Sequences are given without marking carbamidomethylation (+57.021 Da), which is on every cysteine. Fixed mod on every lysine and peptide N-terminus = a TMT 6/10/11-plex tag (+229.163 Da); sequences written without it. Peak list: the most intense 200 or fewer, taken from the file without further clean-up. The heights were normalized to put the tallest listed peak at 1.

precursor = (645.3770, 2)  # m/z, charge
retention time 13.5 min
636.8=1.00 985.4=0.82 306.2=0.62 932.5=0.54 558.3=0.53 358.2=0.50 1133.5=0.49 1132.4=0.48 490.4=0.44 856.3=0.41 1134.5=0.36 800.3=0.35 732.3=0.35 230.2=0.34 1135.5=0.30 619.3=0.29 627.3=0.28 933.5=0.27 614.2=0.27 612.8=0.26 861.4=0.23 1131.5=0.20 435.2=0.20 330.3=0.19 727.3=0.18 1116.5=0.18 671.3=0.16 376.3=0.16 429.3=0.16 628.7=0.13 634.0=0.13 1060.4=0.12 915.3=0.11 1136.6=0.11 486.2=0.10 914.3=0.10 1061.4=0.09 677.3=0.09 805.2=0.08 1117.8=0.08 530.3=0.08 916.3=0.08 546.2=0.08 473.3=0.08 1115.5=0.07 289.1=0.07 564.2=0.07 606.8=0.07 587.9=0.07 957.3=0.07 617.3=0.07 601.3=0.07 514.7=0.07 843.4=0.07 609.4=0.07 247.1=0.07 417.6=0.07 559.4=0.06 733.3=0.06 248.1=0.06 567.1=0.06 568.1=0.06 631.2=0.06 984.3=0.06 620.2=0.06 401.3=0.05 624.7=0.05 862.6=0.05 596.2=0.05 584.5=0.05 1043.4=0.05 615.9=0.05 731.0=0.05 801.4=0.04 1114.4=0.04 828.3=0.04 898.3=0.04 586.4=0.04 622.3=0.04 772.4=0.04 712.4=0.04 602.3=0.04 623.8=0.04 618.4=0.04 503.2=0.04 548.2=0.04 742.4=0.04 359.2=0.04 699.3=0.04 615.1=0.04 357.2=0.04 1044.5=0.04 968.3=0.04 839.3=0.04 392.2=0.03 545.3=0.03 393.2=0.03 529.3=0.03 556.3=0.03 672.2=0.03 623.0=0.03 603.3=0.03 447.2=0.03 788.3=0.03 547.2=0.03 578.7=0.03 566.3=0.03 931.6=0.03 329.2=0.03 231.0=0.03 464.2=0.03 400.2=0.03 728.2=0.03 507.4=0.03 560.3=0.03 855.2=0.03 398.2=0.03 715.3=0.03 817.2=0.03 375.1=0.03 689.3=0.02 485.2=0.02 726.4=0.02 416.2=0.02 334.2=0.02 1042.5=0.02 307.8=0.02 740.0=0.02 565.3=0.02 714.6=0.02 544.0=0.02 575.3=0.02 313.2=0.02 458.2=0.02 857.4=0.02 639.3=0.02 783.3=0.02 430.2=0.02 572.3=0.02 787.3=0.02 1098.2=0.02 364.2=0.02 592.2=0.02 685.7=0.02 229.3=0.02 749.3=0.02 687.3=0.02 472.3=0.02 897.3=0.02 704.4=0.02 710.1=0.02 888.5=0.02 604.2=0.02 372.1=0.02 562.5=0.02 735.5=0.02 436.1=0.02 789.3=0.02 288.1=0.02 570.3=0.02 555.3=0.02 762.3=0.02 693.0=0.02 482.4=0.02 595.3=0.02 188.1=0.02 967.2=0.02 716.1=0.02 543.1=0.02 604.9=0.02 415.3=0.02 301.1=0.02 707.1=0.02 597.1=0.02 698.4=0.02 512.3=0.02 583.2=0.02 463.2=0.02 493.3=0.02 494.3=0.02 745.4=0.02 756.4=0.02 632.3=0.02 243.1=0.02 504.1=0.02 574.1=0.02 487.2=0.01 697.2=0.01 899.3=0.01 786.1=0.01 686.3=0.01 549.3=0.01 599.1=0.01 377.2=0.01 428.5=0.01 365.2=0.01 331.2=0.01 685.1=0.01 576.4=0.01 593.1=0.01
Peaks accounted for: y1 +K = 376.3 | y2 +N = 490.4 | y3 +E = 619.3 | y4 +I = 732.3 | y5 +E = 861.4 | y6 +A = 932.5 | b1 +Q = 358.2 | b2 +A = 429.3 | b3 +E = 558.3 | b4 +I = 671.3 | b5 +E = 800.3 | b6 +N = 914.3 | y2-NH3 = 473.3 | y3-H2O = 601.3 | y4-NH3 = 715.3 | y5-H2O = 843.4 | a1 = 330.3 | a3 = 530.3 | y1+i = 377.2 | b2+i = 430.2 | b3+i = 559.4 | y3+i = 620.2 | b4+i = 672.2 | y4+i = 733.3 | b5+i = 801.4 | y6+i = 933.5
Best match: QAEIENK (firm, 99%)
Mods: only the fixed ones
Theoretical neutral mass: 1288.7393 Da
Explained intensity: 29%
Cleavages seen: 6 of 6
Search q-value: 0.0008
Protein match: Paralemmin-1 (PALM, O75781)
Residues: 25-31
Measured neutral mass: 1288.739 Da
Residues whose order the peaks leave open: none

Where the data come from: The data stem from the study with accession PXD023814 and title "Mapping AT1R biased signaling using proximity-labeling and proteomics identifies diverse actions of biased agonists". Source organism: Homo sapiens. Sample details: material: cells (streptavidin-enriched proximity-labeled proteins); genotype: doxycycline-inducible AT1R-APEX overexpression; extract: biotin-streptavidin enrichment; method: TMT multiplexed labeling, Orbitrap. The protease used was trypsin. Ion dissociation was performed by CID. Fragment tolerance: 0.5 m/z.